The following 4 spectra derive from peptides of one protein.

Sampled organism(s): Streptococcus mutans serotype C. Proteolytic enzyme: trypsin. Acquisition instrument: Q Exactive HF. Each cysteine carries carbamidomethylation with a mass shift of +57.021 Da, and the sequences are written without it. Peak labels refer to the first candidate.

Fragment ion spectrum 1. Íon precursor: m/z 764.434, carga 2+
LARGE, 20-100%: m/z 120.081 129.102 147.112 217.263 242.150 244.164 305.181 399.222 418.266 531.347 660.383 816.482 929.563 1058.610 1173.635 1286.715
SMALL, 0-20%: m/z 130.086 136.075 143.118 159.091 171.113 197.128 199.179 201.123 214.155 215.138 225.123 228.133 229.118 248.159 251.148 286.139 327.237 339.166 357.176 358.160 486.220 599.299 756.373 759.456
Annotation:
147.112	y1+ +K
248.159	y2+ +T
305.181	y3+ +G
418.266	y4+ +L
531.347	y5+ +L
660.383	y6+ +E
759.456	y7+ +V
816.482	y8+ +G
929.563	y9+ +L
1058.610	y10+ +E
1173.635	y11+ +D
1286.715	y12+ +L
242.150	b3+ +AGI
599.299	b6+ +LDE
129.102	y1-H2O+
130.086	y1-NH3+
214.155	a3+
143.118	internal GI-CO
171.113	internal GI
201.123	internal LD-CO
229.118	internal LD
286.139	internal GVE
358.160	internal LDE
399.222	internal GILD
Plausible peptides:
1. AGILDELGVELLGTK (confidence 99%)

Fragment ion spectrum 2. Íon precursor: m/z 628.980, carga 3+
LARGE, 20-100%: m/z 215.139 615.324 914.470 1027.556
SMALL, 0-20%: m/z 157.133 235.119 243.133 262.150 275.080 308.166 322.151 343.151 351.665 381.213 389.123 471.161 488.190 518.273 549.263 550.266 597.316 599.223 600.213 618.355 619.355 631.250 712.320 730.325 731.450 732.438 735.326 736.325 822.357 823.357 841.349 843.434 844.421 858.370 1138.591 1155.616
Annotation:
381.213	y3+ +SFK
518.273	y4+ +H
615.324	y5+ +P
308.166	y5++
843.434	y7+ +LD
914.470	y8+ +A
1027.556	y9+ +L
1155.616	y10+ +Q
243.133	b2+ +IE
631.250	b6+
730.325	b7+ +V
858.370	b8+ +Q
597.316	y5-H2O+
1138.591	y10-NH3+
841.349	b8-NH3+
215.139	a2+
235.119	internal PH
275.080	internal CN
322.151	internal PHS
389.123	internal GGCN
Plausible peptides:
1. IEGGCNVQLALDPHSFK (confidence 99%)

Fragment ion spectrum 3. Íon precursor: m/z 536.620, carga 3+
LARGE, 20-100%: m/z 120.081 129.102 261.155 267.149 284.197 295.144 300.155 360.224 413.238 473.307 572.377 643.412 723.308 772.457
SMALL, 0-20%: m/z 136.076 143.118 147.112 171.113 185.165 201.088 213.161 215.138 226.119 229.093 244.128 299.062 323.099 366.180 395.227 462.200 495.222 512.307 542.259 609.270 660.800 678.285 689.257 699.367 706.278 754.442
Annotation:
147.112	y1+ +K
261.155	y2+ +N
360.224	y3+ +V
473.307	y4+ +L
572.377	y5+ +V
643.412	y6+ +A
772.457	y7+ +E
295.144	b2+ +FF
366.180	b3+ +A
495.222	b4+ +E
609.270	b5+ +N
723.308	b6+ +N
129.102	y1-H2O+
244.128	y2-NH3+
754.442	y7-H2O+
706.278	b6-NH3+
267.149	a2+
143.118	internal AV-CO
171.113	internal AV
185.165	internal VL-CO
201.088	internal AE
213.161	internal VL
229.093	internal NN
284.197	internal AVL
300.155	internal EAV
413.238	internal LEAV
462.200	internal FAEN
120.081	imm. F
Plausible peptides:
1. FFAENNLEAVLVNK (confidence 99%)

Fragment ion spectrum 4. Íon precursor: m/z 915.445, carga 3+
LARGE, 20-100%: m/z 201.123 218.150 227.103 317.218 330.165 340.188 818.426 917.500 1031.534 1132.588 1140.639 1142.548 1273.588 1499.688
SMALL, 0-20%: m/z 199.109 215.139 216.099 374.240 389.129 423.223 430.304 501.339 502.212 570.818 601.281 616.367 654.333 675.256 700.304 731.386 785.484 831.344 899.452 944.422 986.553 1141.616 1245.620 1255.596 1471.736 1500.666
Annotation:
218.150	y2+ +AK
317.218	y3+ +V
430.304	y4+ +L
501.339	y5+ +A
616.367	y6+ +D
731.386	y7+ +D
818.426	y8+ +S
917.500	y9+ +V
1031.534	y10+ +N
1132.588	y11+ +T
201.123	b2+ +SL
330.165	b3+ +E
899.452	b8+
1142.548	b10+ +NE
1273.588	b11+ +M
1499.688	b13+ +PE
199.109	internal PE-CO
215.139	internal LT
216.099	internal TN
227.103	internal PE
340.188	internal PEL
389.129	internal SDDA
Plausible peptides:
1. SLEIGVYHNEMPELTNVSDDALVAK (confidence 90%)

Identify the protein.
Carbamoyl phosphate synthase large chain (carB, Q8DUP3).

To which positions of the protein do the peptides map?
AGILDELGVELLGTK (105-119), IEGGCNVQLALDPHSFK (277-293), SLEIGVYHNEMPELTNVSDDALVAK (399-423), FFAENNLEAVLVNK (973-986).

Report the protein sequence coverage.
That is 71 of 1059 residues, so 7%.